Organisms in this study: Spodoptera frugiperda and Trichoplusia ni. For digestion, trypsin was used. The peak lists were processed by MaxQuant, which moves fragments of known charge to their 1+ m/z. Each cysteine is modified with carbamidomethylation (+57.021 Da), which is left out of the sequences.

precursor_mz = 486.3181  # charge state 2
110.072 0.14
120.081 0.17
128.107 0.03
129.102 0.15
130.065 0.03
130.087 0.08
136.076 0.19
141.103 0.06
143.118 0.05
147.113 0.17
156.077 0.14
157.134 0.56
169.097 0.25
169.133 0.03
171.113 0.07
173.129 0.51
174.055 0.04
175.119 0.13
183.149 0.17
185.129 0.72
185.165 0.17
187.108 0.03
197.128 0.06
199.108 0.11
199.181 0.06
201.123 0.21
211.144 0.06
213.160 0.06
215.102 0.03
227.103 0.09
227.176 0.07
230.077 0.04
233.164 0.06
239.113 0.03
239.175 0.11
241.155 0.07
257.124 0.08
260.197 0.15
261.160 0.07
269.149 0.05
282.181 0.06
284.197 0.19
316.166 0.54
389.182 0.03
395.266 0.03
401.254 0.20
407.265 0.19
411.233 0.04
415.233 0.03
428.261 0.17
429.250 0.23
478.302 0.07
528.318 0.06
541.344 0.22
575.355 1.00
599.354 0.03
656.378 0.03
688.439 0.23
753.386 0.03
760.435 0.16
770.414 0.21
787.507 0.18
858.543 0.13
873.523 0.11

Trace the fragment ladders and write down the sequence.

A precursor at m/z 486.3181 with charge 2+ means a neutral mass of 970.622 Da.

Reading the y ions from the C-terminus, with water plus a proton (19.018) as the start:
y1 147.113: +128.095 = K
y2 260.197: +113.084 = L/I
y3 407.265: +147.068 = F
y4 478.302: +71.037 = A
y5 575.355: +97.053 = P
y6 688.439: +113.084 = L/I
y7 787.507: +99.068 = V
y8 858.543: +71.036 = A
Gap between the last y ion and the whole peptide (MH+): 113.09 = L/I

The b series goes from the N-terminus, and its starting value is a proton (1.007):
b2 185.129: +184.122 = possibly A + L/I (order not shown)
b3 284.197: +99.068 = V

Assigned peptide LAVLPAFLK, theoretical mass 970.622 Da. The ladders do not distinguish L from I.

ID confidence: 99%
What each peak is: 575.355 [y5]; 185.129 [b2]; 157.134 [a2]; 316.166 [internal-PAF]; 169.097 [internal-PA]; 688.439 [y6]; 429.250 [internal-LPAF]; 284.197 [b3]; 407.265 [y3]; 787.507 [y7]; 147.113 [y1]; 120.081 [Imm-F]; 183.149 [internal-LP-28]; 185.165 [internal-VL-28]; 260.197 [y2]; 129.102 [y1-18]; 858.543 [y8]; 130.087 [y1-17]; 261.160 [internal-FL]; 478.302 [y4]; 171.113 [internal-AV]; 211.144 [internal-LP]; 213.160 [internal-VL]; 282.181 [internal-LPA]; 233.164 [internal-FL-28]; 141.103 [internal-PA-28]; 143.118 [internal-AV-28]